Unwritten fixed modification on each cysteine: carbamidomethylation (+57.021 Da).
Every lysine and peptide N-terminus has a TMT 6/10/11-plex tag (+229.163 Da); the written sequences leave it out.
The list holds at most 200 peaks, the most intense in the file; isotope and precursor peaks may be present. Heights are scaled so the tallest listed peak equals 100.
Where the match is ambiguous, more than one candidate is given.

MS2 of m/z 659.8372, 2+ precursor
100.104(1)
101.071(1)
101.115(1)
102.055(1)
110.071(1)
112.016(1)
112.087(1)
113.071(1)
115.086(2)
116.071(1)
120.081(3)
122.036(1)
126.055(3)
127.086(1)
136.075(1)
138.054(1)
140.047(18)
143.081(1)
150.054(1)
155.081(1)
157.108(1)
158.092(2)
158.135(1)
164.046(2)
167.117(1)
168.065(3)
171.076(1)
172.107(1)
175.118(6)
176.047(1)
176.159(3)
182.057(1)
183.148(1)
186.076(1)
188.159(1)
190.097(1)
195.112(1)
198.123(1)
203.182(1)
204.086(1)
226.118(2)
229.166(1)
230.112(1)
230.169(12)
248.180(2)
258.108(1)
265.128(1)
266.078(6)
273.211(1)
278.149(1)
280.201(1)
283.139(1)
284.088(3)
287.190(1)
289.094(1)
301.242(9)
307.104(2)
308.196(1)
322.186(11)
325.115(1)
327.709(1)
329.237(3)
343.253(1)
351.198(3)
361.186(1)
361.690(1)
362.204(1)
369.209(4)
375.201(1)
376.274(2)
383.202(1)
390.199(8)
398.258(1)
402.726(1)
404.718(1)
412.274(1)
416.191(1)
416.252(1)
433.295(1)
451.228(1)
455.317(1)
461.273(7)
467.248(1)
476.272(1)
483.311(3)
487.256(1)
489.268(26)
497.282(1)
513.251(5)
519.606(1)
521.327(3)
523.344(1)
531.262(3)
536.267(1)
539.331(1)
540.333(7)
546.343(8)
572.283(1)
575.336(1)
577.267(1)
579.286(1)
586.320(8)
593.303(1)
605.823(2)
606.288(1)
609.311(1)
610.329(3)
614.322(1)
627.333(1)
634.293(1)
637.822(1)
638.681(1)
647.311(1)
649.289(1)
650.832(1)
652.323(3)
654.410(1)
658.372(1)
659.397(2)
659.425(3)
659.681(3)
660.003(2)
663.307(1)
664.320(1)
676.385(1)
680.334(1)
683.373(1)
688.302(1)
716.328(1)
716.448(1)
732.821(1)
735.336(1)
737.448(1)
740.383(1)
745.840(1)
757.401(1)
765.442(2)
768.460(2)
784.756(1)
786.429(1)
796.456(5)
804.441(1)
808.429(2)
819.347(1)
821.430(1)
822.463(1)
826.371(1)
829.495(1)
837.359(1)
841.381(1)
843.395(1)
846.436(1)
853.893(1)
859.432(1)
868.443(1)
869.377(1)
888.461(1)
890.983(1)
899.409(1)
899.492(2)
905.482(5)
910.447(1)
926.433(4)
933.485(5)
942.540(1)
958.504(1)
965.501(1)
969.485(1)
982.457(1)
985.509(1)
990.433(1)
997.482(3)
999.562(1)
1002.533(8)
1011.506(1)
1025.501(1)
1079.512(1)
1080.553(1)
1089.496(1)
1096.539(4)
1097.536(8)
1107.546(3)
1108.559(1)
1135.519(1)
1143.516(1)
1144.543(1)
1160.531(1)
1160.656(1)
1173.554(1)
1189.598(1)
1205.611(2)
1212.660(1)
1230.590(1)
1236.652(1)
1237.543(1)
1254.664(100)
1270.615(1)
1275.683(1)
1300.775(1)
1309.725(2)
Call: VM[+15.9949]YTQEFR, 0.90
PTMs: oxidation on M2
Elemental formula: C56[13C]4H92N13[15N]O17S
Cleavages seen: 7 of 7
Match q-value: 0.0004
Protein: Uncharacterized protein (NEMVEDRAFT_v1g199871, A7RNV2)
Position in protein: 926-933
Precursor neutral mass: 1317.660 Da
Peak labels: imm Q (101.07); imm E (102.06); imm R-NH3 (112.09); imm F (120.08); imm Y (136.08); y(1)-H2O (157.11); y(1)-NH3 (158.09); y(1) (175.12); tag ion (230.17); a(1) (301.24); y(2) (322.19); b(1) (329.24); b(2)-CH4SO (412.27); y(3) (451.23); b(2) (476.27); b(3)-CH4SO (575.34); y(4) (579.29); prec-H2O²⁺ (650.83); y(5)-NH3 (663.31); b(4)-CH4SO (676.39); y(5) (680.33); b(4) (740.38); b(5)-CH4SO (804.44); y(6)-NH3 (826.37); y(6) (843.40); b(5) (868.44); y(7)-CH4SO (926.43); b(6)-CH4SO (933.49); a(6) (969.49); y(7) (990.43); b(6) (997.48); b(7)-CH4SO (1080.55); b(7) (1144.54)

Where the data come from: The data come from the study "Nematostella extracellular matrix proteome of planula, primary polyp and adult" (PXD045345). Sample from Nematostella vectensis. Recorded for this sample: material: decellularized mesoglea (extracellular matrix). Proteins were subjected to digestion with trypsin. Analysis was carried out on Q Exactive.